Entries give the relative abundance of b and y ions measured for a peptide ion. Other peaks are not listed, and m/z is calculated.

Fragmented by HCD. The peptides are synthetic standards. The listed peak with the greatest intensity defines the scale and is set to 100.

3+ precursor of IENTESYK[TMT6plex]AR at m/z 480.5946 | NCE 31
175.119 4 y1
243.134 12 b2
383.742 2 y4²⁺
427.258 9 y5²⁺
491.780 8 y6²⁺
542.303 17 y7²⁺
599.325 100 y8²⁺
663.846 78 y9²⁺

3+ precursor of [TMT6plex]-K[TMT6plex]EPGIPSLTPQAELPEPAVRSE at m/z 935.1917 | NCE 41
235.092 2 y2
294.218 4 b1²⁺
329.680 3 y6²⁺
358.739 37 b2²⁺
391.194 9 y3
435.776 100 b4²⁺
490.262 5 y4
492.318 85 b5²⁺
540.845 12 b6²⁺
561.299 2 y5
584.361 66 b7²⁺
587.428 41 b1
640.903 16 b8²⁺
658.352 99 y6
691.426 11 b9²⁺
716.471 63 b2
787.394 6 y7
803.982 1 b11²⁺
813.523 3 b3
870.545 48 b4
884.447 82 y8
983.629 44 b5
997.531 28 y9
1126.574 12 y10
1167.714 8 b7
1197.611 20 y11
1280.798 5 b8
1325.670 6 y12
1381.846 2 b9
1422.722 29 y13
1523.770 2 y14
1820.939 2 y17

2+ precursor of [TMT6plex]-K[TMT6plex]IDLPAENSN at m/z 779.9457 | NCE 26
133.061 3 y1
220.093 6 y2
334.136 7 y3
463.178 2 y4
513.342 11 b5²⁺
548.860 24 b6²⁺
587.428 7 b1
613.381 59 b7²⁺
631.268 42 y6
670.403 80 b8²⁺
700.512 8 b2
713.919 100 b9²⁺
744.352 56 y7
815.539 99 b3
859.379 4 y8
928.623 64 b4
1096.713 18 b6
1225.756 23 b7
1339.799 8 b8

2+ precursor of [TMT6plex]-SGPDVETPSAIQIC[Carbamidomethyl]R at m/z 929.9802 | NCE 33
175.119 19 y1
317.202 31 b1
374.224 19 b2
576.292 12 y4
586.303 100 b4
685.372 12 b5
814.414 31 b6
915.462 38 b7
944.498 31 y8
1045.546 25 y9
1170.584 12 b10
1174.589 19 y10
1273.657 38 y11
1485.737 12 y13
1542.758 12 y14

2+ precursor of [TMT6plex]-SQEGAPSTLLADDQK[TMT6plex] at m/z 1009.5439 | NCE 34
317.202 11 b1
376.276 31 y1
445.261 19 b2
504.334 100 y2
574.303 39 b3
619.361 43 y3
631.325 39 b4
702.362 89 b5
734.388 19 y4
805.425 26 y5
886.447 11 b7
918.509 18 y6
987.494 14 b8
1031.593 12 y7
1100.578 12 b9
1213.663 16 b10
1316.726 49 y10
1387.763 14 y11
1399.727 20 b12
1444.785 13 y12
1514.754 21 b13